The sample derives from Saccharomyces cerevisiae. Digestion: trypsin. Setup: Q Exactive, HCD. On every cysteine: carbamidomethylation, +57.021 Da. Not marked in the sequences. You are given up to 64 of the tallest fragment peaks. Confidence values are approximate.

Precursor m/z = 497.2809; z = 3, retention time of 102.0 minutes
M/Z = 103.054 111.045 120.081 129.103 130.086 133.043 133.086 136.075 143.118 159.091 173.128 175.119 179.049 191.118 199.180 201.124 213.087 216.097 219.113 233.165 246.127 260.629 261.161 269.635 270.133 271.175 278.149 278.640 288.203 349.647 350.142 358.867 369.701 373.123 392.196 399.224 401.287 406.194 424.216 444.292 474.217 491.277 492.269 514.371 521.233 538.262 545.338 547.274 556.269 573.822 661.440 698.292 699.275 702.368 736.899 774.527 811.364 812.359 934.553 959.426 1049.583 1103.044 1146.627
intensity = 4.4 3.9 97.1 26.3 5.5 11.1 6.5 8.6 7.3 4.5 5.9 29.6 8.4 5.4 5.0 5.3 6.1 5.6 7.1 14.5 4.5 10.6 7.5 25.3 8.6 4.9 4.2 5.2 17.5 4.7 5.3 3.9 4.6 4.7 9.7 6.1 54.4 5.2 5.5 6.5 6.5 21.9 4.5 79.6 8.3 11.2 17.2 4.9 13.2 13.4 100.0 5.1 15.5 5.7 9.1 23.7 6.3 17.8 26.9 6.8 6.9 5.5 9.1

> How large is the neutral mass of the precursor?
Using (m/z − 1.00728) × 3, the mass is 1488.821 Da.

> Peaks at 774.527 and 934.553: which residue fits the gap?
The gap equals 160.026 and corresponds to cysteine (C) with carbamidomethylation, which has a residue mass of 160.031.

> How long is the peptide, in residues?
The peptide has 12 residues.

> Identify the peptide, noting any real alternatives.
QSKPN[Deamidated]CLFLLLR
ID confidence: very high, 99%

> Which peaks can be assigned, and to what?
175.12  y1
288.20  y2
401.29  y3
514.37  y4
661.44  y5
774.53  y6
934.55  y7
1049.58  y8
1146.63  y9
573.82  y9^2+
216.10  b2
556.27  b5
278.64  b5^2+
271.18  y2-17
424.22  b4-17
538.26  b5-18
269.64  b5-18^2+
698.29  b6-18
699.28  b6-17
349.65  b6-18^2+
350.14  b6-17^2+
812.36  b7-17
406.19  b7-18^2+
959.43  b8-17
491.28  p-18^3+
213.09  int(PN[Deamidated])
233.17  int(LF-28)
261.16  int(LF)
120.08  imm(F)
133.04  imm(C(cam))